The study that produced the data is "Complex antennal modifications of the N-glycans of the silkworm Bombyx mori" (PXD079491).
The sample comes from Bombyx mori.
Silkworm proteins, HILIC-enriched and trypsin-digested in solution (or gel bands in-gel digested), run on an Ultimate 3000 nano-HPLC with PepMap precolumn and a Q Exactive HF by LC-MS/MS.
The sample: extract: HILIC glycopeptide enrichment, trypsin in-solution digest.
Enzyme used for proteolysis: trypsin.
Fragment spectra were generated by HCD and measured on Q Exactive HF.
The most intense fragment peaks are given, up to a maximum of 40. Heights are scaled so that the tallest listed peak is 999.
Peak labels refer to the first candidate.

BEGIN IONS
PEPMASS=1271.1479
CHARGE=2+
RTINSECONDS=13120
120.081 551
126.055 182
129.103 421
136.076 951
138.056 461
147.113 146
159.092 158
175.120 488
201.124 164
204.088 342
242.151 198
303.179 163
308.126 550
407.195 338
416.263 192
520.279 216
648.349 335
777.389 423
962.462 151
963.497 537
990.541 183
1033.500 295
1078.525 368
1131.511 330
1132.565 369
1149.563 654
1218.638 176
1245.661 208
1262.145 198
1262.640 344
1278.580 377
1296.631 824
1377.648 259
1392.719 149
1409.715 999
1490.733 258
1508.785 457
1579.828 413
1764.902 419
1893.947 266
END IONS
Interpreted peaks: 120.08 [immonium F]; 136.08 [immonium Y]; 175.12 [y1]; 242.15 [LQ internal]; 303.18 [y2]; 308.13 [b3]; 407.20 [b4]; 416.26 [y3]; 520.28 [b5]; 648.35 [y5]; 962.46 [b9]; 963.50 [y8]; 1033.50 [b10]; 1078.53 [y9]; 1132.57 [b11]; 1149.56 [y10]; 1245.66 [b12]; 1262.15 [precursor-H2O(2+)]; 1262.64 [precursor-NH3(2+)]; 1296.63 [y11]; 1392.72 [b13]; 1409.72 [y12]; 1508.79 [y13]; 1579.83 [y14]; 1764.90 [b17]; 1893.95 [b18]
Putative peptide: SGYVLQEGQAVLFADSVETMLQR - 0.99
Modified residues: none | Formula: C111H177N29O37S | Theoretical neutral mass: 2540.2581 Da | Mass error: +9.1 ppm | Explained intensity: 73% | Bonds covered: 15 of 22 | Neutral mass: 2540.281 Da | Order taken from the database: S1-Y3, Q6-Q9, S16-V17, T19-M20